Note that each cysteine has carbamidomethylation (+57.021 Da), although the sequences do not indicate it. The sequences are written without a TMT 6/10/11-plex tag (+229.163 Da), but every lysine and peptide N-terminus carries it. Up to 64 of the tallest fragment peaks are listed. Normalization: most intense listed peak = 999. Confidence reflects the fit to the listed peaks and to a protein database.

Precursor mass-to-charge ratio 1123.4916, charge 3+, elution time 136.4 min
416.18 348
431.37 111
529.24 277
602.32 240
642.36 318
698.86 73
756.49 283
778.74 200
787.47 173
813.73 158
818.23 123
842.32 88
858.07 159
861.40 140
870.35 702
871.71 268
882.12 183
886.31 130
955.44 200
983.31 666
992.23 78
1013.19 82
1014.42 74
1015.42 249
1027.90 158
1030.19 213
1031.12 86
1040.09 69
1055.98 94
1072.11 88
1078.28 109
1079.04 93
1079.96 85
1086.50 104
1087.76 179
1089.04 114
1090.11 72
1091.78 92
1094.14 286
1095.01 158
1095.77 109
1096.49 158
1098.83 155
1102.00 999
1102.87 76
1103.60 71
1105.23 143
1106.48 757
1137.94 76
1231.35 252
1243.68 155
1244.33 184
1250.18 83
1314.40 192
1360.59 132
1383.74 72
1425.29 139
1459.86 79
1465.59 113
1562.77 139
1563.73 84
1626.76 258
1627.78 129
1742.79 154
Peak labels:
882.12: y7
1094.14: y9
1314.40: y11
1626.76: y15
813.73: y15++
1383.74: y24++
602.32: b3
861.40: b6
431.37: b6++
698.86: b10++
778.74: b11++
1742.79: b12
871.71: b12++
992.23: b15++
1027.90: b16++
1137.94: b18++
1244.33: b20++
1425.29: b23++
983.31: b15-H2O++
1095.01: y9 13C
1627.78: y15 13C
Sequences that fit:
#1 TRDGSDYEGWCWPGSAGYPDFTNPTM(ox)R	90%
Modified residues: oxidation on M26
Formula: C144[13C]4H207N38[15N]O48S2
Error: +0.8 ppm
Cleavages seen: 10 of 26
Protein: Neutral alpha-glucosidase AB (GANAB, Q14697)
Species: Homo sapiens
Observed mass: 3367.453 Da
Order taken from the database: T1-D3, G4-D6, Y7-W10, P13-S15, G17-Y18, P19-D20, F21-N23, P24-R27

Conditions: The biological material was derived from Homo sapiens. Sample conditions: run type: fraction series; material: hiPSC-derived pancreatic endocrine cells and adult pancreatic islets (mixed in TMT pool); extract: basic pH reversed-phase peptide fraction. The digest was prepared with trypsin. Recorded with CID fragmentation (instrument: Orbitrap Fusion). Fragment masses are of low resolution, good to about 0.5 m/z.